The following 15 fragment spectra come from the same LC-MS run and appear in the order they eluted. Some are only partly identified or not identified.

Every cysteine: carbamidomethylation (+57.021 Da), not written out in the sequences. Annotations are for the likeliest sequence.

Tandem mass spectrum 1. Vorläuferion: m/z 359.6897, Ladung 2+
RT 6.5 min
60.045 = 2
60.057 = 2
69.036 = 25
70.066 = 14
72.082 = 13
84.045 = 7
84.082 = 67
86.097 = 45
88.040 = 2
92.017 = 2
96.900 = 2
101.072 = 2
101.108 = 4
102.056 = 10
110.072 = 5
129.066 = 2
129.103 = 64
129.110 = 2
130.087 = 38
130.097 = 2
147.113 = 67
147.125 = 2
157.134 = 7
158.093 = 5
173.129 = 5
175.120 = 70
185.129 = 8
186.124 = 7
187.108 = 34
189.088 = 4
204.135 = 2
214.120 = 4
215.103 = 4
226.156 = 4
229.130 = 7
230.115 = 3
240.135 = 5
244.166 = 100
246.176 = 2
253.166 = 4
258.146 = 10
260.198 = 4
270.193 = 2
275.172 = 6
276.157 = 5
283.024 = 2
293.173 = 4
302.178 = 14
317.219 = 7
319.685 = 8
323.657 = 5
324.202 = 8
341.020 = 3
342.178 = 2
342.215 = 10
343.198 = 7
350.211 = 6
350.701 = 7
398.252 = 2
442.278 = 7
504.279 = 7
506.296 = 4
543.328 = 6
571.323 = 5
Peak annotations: -
Putative IDs: not identified

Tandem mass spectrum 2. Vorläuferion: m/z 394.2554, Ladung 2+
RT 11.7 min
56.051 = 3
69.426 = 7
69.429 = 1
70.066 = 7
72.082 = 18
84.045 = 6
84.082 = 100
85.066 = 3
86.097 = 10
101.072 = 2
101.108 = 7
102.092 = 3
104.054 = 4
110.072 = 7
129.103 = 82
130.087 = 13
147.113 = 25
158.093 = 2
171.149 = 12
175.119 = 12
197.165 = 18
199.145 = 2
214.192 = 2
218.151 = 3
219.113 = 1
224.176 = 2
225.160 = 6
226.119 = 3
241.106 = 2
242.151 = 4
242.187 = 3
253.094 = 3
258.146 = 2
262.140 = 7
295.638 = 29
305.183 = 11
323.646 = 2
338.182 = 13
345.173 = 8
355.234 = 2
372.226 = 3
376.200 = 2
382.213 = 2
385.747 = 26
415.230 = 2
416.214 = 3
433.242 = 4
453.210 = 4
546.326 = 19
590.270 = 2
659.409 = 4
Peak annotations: imm K-NH3 84.082; y(1)-H2O 129.103; parent-NH3(2+) 385.747; y(1) 147.113; y(5) 546.326; y(1)-NH3 130.087; y(3) 305.183; imm L/I 86.097; a(1) 101.108; b(2)-NH3 225.160; imm Q-NH3 84.045; y(4) 433.242; y(6) 659.409; y(2) 218.151; y(4)-NH3 416.214; b(2) 242.187; imm Q 101.072; a(2) 214.192; y(4)-H2O 415.230; internal-IIQ 355.234; b(2)-H2O 224.176
Putative IDs:
#1 KIIQSAK | 98%
PTMs: none

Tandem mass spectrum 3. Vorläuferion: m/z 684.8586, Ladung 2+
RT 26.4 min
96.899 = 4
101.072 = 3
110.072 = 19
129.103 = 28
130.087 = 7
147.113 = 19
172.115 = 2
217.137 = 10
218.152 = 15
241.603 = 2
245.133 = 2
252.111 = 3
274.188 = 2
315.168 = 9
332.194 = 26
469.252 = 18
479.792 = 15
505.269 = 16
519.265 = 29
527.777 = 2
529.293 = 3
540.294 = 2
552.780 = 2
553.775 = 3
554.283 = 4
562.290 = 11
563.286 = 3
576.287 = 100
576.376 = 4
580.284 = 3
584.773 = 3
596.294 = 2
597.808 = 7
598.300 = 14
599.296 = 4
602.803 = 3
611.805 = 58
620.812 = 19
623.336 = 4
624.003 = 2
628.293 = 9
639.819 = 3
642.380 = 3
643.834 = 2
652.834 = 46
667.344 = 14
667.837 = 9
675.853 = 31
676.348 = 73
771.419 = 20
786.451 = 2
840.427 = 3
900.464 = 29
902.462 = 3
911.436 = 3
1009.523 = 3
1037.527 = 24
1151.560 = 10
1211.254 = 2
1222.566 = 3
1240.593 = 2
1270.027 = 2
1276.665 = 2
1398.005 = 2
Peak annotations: b(9)(2+) 576.287; parent-NH3(2+) 676.348; b(10)(2+) 611.805; parent-H2O(2+) 675.853; b(8)(2+) 519.265; b(7) 900.464; y(1)-H2O 129.103; y(3) 332.194; b(8) 1037.527; b(6) 771.419; imm H 110.072; y(1) 147.113; y(4) 469.252; y(2) 218.152; y(5) 598.300; b(9) 1151.560; a(2) 217.137; y(3)-NH3 315.168; y(1)-NH3 130.087; y(9)-NH3(2+) 554.283; internal-HN 252.111; b(4) 529.293; b(10)-H2O(2+) 602.803; a(8) 1009.523; b(5) 642.380; y(7) 840.427; imm Q 101.072; y(5)-H2O 580.284; b(2) 245.133
Putative IDs:
#1 MLQRIEEHNAK | 99%
PTMs: none

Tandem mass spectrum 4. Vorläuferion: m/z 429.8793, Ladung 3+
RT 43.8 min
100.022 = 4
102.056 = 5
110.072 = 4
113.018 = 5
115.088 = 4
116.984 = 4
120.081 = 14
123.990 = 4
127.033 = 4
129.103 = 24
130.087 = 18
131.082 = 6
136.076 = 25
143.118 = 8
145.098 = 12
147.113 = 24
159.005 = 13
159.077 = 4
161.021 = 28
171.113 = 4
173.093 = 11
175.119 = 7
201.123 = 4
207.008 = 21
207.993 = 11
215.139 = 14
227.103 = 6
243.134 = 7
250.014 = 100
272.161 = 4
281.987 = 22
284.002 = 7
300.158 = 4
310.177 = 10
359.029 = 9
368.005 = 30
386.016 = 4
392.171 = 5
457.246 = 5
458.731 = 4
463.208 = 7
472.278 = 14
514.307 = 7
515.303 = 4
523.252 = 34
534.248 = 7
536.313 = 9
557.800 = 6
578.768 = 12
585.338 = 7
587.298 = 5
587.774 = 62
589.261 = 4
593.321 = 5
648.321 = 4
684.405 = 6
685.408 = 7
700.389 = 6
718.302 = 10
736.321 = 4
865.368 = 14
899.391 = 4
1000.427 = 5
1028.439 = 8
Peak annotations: y(9)(2+) 587.774; y(8)(2+) 523.252; imm Y 136.076; y(1) 147.113; y(1)-H2O 129.103; y(1)-NH3 130.087; imm F 120.081; a(2) 215.139; y(9)-H2O(2+) 578.768; y(2) 310.177; b(2) 243.134; imm E 102.056; y(3) 457.246; y(7)(2+) 458.731
Putative IDs:
#1 LEERSSEFYK | 98%
PTMs: none

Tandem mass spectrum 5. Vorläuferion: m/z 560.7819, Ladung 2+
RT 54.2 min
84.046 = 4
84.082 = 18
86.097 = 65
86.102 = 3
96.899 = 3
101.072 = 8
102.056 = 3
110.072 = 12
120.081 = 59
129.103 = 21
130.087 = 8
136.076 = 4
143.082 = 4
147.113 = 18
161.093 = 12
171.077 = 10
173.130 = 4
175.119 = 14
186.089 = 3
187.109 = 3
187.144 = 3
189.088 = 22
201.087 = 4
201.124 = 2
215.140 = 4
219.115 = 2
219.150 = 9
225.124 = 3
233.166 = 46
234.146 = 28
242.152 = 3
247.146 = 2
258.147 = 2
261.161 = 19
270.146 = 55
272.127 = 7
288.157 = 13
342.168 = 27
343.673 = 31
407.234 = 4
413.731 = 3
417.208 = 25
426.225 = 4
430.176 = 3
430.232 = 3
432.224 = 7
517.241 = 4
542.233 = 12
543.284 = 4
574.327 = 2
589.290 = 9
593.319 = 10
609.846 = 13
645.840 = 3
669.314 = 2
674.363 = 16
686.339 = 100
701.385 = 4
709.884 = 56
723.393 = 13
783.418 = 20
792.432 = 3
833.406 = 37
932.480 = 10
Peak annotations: -
Putative IDs: none found

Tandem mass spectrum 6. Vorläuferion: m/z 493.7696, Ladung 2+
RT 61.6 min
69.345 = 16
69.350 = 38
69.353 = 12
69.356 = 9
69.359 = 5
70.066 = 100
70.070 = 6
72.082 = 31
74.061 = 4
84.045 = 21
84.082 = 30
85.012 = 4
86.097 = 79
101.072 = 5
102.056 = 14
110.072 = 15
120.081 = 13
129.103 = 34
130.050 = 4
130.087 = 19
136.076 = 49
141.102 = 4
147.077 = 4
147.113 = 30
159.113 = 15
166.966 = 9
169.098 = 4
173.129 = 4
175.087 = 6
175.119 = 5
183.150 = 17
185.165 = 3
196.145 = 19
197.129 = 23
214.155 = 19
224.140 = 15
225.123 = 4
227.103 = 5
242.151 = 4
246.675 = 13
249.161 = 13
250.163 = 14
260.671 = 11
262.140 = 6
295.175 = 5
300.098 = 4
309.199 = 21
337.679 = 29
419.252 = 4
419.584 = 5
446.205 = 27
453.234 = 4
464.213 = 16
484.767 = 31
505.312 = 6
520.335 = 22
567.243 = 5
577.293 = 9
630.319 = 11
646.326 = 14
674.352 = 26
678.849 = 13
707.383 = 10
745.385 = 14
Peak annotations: -
Putative IDs: no peptide assigned

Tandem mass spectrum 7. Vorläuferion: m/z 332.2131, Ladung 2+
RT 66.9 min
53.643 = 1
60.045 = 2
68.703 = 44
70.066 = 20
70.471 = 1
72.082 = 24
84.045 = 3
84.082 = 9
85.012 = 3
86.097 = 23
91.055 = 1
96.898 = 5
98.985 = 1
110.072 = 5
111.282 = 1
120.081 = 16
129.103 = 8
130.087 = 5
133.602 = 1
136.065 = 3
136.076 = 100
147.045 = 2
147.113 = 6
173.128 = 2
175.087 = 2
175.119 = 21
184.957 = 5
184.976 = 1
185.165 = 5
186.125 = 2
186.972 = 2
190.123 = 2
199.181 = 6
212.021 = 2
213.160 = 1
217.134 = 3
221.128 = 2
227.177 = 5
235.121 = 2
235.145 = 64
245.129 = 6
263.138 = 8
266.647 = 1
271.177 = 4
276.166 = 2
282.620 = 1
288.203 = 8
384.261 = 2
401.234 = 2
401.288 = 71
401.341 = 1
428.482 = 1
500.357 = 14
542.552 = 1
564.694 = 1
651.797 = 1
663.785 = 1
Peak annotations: -
Putative IDs: no confident match

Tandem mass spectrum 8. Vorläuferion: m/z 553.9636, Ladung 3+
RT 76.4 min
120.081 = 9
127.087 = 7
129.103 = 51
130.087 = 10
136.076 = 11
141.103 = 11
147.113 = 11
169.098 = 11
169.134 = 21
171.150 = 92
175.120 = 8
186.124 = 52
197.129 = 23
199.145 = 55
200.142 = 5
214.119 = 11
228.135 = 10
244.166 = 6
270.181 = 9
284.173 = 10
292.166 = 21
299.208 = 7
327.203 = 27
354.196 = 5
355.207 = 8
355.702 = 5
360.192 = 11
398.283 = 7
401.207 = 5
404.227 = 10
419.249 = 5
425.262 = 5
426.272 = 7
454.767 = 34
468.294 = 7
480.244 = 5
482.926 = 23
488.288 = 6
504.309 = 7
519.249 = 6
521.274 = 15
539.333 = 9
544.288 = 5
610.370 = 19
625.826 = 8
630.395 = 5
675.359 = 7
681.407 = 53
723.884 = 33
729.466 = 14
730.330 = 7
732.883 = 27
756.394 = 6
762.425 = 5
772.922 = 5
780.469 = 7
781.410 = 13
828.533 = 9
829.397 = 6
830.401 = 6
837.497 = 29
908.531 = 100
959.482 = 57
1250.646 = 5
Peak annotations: -
Putative IDs: unidentified
A peptide near this m/z would explain some peaks: VVAGVAAALAHK/2 at m/z 553.84, with y(1) 147.113; b(2) 199.145; b(3) 270.181; y(2) 284.173; b(4) 327.203; y(3) 355.207; b(5) 426.272; y(4) 468.294; y(5) 539.333; y(6) 610.370; y(7) 681.407; y(8) 780.469; y(9) 837.497; y(10) 908.531

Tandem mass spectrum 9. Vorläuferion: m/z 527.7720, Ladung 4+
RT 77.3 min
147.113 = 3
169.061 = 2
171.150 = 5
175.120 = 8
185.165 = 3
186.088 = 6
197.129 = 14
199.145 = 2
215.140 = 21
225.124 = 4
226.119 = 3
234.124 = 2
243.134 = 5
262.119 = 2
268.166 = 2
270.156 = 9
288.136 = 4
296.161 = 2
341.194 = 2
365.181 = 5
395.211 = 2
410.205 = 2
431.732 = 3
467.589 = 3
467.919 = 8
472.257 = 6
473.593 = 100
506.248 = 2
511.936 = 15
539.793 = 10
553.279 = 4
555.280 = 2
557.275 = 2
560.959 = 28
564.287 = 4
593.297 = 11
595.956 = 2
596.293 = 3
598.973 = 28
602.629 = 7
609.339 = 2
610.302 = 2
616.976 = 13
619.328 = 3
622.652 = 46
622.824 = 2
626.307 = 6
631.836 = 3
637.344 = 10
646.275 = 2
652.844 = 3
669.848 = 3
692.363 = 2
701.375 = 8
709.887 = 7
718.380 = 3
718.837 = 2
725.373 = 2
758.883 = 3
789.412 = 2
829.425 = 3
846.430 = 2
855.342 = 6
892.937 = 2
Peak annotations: y(13)(3+) 473.593; y(17)(3+) 622.652; y(15)(3+) 560.959; y(16)(3+) 598.973; a(2) 215.140; y(14)(3+) 511.936; y(10)(2+) 539.793; y(13)-NH3(2+) 701.375; y(1) 175.120; y(13)(2+) 709.887; internal-AN 186.088; b(2) 243.134; b(2)-H2O 225.124; y(12)-NH3(2+) 652.844; y(14)-NH3(2+) 758.883; internal-NF-CO 234.124; internal-NF 262.119; b(5)-H2O 557.275; b(4)-H2O 410.205; internal-PSR 341.194; b(3)-H2O 296.161
Putative IDs:
#1 ELANFDPSRPGPPNGRVER | 90%
PTMs: none

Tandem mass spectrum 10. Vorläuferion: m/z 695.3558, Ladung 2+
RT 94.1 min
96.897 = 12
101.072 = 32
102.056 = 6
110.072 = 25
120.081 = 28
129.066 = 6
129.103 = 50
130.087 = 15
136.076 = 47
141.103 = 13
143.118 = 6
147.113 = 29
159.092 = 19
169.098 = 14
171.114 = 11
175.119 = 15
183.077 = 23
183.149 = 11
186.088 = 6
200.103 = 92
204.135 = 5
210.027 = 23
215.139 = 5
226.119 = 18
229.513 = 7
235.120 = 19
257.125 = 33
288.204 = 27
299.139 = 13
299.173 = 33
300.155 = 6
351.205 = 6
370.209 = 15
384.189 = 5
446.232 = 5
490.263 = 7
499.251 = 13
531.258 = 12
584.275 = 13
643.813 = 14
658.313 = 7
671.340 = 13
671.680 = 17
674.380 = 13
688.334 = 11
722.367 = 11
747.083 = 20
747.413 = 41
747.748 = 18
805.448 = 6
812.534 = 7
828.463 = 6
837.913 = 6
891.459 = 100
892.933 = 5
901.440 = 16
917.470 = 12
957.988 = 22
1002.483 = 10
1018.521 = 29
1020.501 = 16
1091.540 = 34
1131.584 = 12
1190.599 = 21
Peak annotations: -
Putative IDs: unidentified

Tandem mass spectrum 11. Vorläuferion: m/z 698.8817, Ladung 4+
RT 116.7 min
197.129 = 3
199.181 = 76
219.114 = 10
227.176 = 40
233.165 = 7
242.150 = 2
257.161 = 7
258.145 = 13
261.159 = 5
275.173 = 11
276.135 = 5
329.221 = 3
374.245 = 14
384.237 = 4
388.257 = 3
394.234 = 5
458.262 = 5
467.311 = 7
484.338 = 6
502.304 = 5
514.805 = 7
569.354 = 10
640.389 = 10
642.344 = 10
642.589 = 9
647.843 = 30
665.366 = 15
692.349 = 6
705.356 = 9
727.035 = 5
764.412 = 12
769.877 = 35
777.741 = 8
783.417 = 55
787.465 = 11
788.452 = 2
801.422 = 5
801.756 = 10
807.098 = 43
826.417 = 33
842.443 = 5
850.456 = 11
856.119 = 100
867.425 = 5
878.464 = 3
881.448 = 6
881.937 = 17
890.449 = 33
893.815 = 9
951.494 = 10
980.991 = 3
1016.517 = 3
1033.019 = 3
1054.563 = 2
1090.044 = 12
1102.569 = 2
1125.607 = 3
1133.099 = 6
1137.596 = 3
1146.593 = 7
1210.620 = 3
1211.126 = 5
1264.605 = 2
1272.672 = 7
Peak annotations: -
Putative IDs: unassigned

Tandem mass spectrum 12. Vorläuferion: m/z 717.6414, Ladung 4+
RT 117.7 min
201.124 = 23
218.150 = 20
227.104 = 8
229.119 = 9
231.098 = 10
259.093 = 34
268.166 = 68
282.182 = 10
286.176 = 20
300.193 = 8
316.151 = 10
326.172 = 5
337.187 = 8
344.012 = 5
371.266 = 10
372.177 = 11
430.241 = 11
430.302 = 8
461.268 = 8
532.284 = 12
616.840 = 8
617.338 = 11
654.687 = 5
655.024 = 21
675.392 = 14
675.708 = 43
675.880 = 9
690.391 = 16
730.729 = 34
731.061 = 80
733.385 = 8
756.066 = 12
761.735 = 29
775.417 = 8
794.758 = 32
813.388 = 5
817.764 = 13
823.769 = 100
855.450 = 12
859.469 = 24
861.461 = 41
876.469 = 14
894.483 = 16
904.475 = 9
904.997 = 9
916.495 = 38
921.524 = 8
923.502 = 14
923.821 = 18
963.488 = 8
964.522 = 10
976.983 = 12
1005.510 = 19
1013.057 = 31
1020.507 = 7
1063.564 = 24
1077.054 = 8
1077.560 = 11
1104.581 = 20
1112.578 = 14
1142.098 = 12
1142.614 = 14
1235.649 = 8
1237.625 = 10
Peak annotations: y(23)(3+) 823.769; b(3)-H2O 268.166; y(19)(3+) 675.708; y(24)(3+) 861.461; internal-EE 259.093; y(22)(3+) 794.758; y(19)(2+) 1013.057; y(21)(3+) 761.735; y(2)-NH3 201.124; b(3) 286.176; y(2) 218.150; y(10) 1104.581; y(9) 1005.510; y(25)(3+) 894.483; y(8) 876.469; y(26)(3+) 923.502; y(21)(2+) 1142.098; y(11)(2+)+i 617.338; internal-ET 231.098; y(18)(2+) 964.522; internal-SVE 316.151; internal-VE 229.119; internal-EP 227.104; y(7) 775.417; y(3)-NH3 300.193; y(11)(2+) 616.840; y(4) 430.302
Putative IDs:
#1 VSVISVEEPPQRSAGVKVETTEDLVAK | 99%
PTMs: none

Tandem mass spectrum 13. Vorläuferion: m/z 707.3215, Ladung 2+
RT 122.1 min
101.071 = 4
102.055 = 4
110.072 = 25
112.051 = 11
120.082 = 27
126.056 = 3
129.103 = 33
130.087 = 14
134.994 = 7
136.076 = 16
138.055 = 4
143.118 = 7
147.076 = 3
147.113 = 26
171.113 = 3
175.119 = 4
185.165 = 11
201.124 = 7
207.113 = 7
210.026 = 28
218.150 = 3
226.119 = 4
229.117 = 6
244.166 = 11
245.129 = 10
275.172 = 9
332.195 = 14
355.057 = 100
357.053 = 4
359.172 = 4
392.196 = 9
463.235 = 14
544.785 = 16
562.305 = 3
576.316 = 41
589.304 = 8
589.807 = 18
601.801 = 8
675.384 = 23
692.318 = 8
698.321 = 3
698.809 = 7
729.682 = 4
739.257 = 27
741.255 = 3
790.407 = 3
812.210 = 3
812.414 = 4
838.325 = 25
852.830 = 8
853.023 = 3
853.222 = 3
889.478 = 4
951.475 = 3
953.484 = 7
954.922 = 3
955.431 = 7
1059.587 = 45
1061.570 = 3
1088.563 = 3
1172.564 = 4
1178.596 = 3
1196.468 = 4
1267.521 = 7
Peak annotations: -
Putative IDs: unidentified

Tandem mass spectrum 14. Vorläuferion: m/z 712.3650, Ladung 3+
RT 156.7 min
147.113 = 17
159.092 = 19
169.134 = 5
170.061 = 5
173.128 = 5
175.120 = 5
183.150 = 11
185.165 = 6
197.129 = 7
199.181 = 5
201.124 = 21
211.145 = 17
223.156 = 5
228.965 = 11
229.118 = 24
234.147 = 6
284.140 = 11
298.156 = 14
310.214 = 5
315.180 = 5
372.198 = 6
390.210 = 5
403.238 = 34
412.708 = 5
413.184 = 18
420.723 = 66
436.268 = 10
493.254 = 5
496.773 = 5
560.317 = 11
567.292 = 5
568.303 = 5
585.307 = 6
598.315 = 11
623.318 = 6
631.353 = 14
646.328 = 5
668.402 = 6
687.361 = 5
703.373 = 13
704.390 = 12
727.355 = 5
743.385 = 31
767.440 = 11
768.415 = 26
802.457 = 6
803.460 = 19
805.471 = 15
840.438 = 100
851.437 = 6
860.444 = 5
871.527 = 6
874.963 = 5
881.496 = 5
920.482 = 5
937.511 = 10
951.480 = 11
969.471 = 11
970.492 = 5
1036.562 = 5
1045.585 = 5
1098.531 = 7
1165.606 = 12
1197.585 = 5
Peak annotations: -
Putative IDs: no peptide assigned

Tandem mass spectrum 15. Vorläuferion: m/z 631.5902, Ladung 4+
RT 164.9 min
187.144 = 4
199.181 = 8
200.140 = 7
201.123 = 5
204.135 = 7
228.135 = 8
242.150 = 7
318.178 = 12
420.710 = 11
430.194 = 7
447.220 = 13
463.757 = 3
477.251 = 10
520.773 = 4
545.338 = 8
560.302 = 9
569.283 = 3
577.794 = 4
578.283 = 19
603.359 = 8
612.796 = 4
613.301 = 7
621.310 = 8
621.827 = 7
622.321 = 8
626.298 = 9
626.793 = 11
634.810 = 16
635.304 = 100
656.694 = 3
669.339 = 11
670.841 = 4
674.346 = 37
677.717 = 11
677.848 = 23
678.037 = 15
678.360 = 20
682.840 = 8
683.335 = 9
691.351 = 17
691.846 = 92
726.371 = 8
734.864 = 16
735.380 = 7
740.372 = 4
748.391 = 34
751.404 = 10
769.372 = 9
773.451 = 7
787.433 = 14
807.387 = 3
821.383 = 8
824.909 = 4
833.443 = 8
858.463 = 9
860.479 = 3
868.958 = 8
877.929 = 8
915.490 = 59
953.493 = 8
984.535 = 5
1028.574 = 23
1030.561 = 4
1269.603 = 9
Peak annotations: -
Putative IDs: unknown

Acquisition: The sample material stems from Mus musculus. The study asks how the mRNA-binding protein CLUH organises mitochondrial metabolism in liver cells in response to nutrients. Label-free proteomics compared primary hepatocytes from liver-specific Cluh knockout mice and wild-type littermates, under basal glucose-rich medium and after 2 h of HBSS starvation. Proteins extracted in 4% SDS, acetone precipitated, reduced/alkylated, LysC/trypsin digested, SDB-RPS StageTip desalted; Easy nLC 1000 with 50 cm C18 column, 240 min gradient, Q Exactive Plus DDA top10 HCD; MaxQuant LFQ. Sample details: material: primary hepatocytes; genotype: liver-specific Cluh knockout. The peptides result from digestion with trypsin. Fragmented using HCD.